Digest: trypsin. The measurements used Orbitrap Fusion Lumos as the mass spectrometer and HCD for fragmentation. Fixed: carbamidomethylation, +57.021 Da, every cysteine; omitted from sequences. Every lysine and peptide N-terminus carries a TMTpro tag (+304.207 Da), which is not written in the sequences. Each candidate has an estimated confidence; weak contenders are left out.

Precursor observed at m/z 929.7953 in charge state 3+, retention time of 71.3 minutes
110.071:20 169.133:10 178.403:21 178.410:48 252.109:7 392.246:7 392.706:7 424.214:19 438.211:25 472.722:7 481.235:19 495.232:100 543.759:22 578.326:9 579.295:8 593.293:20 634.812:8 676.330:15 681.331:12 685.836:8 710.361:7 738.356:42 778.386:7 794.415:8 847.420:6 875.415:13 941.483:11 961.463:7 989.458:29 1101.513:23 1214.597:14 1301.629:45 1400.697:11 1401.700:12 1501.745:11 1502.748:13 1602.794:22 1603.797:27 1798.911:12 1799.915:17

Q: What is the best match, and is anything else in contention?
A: SWCHNPVTTVSLCFLTQNYR (prob. 99%)

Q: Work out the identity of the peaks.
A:
H immonium 110.07
int(HN) 252.11
b1 392.25
b4^2 438.21
b5^2 495.23
b6^2 543.76
b2 578.33
b7^2 593.29
b8-H2O^2 634.81
y5 681.33
a3 710.36
b3 738.36
b11-H2O^2 778.39
y6 794.42
a4 847.42
b4 875.42
y7 941.48
a5 961.46
b5 989.46
y8 1101.51
y9 1214.60
y10 1301.63
y11 1400.70
y11 isotope 1401.70
y12 1501.75
y12 isotope 1502.75
y13 1602.79
y13 isotope 1603.80
y15 1798.91
y15 isotope 1799.92